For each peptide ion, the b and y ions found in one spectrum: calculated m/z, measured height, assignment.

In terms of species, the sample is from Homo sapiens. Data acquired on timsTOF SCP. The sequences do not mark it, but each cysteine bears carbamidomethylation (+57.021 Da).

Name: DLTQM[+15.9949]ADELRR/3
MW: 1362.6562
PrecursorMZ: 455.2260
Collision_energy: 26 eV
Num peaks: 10
229.118 52 b2
287.177 54 y4^2
330.166 57 b3
380.209 80 y6^2
444.304 51 y3
453.727 100 y7^2
517.756 77 y8^2
568.280 67 y9^2
573.347 25 y4
759.411 20 y6

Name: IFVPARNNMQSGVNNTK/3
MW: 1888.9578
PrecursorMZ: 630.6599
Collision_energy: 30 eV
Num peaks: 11
261.160 56 b2
362.203 37 y3
476.246 62 y4
632.336 46 y6
707.867 20 b13^2
719.368 72 y7
764.888 88 b14^2
765.876 100 y14^2
815.410 94 y15^2
888.944 79 y16^2
978.467 42 y9

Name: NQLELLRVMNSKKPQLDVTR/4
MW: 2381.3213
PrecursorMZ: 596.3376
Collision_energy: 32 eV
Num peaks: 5
243.109 99 b2
414.732 45 y7^2
490.262 97 y4
643.365 100 y11^2
828.457 63 y7

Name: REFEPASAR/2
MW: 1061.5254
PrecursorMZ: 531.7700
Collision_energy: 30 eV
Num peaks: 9
404.225 58 y4
501.278 100 y5
562.262 94 b4
630.321 32 y6
730.352 34 b6
777.389 21 y7
817.384 22 b7
888.421 47 b8
906.432 27 y8

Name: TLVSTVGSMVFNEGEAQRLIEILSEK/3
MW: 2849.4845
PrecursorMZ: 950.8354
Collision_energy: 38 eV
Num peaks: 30
215.139 33 b2
314.207 63 b3
363.187 32 y3
401.239 96 b4
476.271 19 y4
502.287 45 b5
550.837 42 y9^2
589.356 30 y5
601.356 100 b6
650.385 41 y11^2
658.377 73 b7
714.906 30 y12^2
718.398 18 y6
743.417 45 y13^2
745.409 26 b8
831.482 25 y7
864.960 21 y15^2
876.450 25 b9
938.494 50 y16^2
975.518 18 b10
988.028 42 y17^2
1053.549 45 y18^2
1067.054 10 b20^2
1097.065 38 y19^2
1122.586 33 b11
1125.575 77 y20^2
1175.110 42 y21^2
1225.633 12 y22^2
1269.149 44 y23^2
1318.684 17 y24^2

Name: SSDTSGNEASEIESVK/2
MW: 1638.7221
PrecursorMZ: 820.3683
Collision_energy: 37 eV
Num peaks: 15
290.098 50 b3
391.146 37 b4
462.256 71 y4
478.178 38 b5
575.340 45 y5
649.242 6 b7
704.383 15 y6
778.285 48 b8
791.415 62 y7
849.322 13 b9
862.452 50 y8
936.354 27 b10
1105.537 62 y10
1162.559 100 y11
1249.591 30 y12

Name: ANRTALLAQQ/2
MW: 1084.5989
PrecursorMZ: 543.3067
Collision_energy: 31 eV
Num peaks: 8
443.236 28 b4
459.256 27 y4
514.273 40 b5
572.340 25 y5
627.357 50 b6
740.441 27 b7
811.478 100 b8
939.537 27 b9

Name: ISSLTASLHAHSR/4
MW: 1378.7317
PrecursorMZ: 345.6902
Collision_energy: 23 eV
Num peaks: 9
304.157 71 y5^2
399.210 54 y3
404.215 34 y7^2
439.733 51 y8^2
470.247 100 y4
490.257 49 y9^2
607.306 56 y5
720.390 30 y6
807.422 6 y7

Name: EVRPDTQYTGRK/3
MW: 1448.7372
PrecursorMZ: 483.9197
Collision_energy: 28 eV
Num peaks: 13
360.235 43 y3
385.219 48 b3
427.230 45 y7^2
461.283 54 y4
533.270 35 y9^2
597.299 39 b5
624.346 52 y5
652.323 84 b11^2
660.855 31 y11^2
698.347 100 b6
752.405 67 y6
826.405 14 b7
1320.702 4 y11

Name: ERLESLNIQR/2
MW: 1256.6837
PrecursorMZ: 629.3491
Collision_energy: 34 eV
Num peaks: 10
303.178 92 y2
528.278 100 b4
530.305 43 y4
615.310 67 b5
728.394 75 b6
730.421 84 y6
842.437 24 b7
859.463 51 y7
955.521 88 b8
1083.579 79 b9

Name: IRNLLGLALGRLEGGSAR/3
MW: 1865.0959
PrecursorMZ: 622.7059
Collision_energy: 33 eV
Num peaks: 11
447.231 77 y5
576.274 48 y6
600.346 97 y12^2
610.404 25 b5
628.857 41 y13^2
689.358 43 y7
780.509 76 b7
798.963 57 y16^2
846.499 100 b17^2
851.546 90 b8
1021.652 47 b10

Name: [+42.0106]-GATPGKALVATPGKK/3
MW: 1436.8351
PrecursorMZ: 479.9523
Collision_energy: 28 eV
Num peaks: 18
265.668 15 y5^2
275.208 13 y2
301.187 15 y6^2
332.229 18 y3
407.263 12 y8^2
429.282 100 y4
442.782 29 y9^2
530.330 28 y5
554.293 14 b6
583.866 16 y12^2
601.367 40 y6
625.330 11 b7
634.390 13 y13^2
700.435 43 y7
738.414 12 b8
813.519 22 y8
884.556 14 y9
908.520 13 b10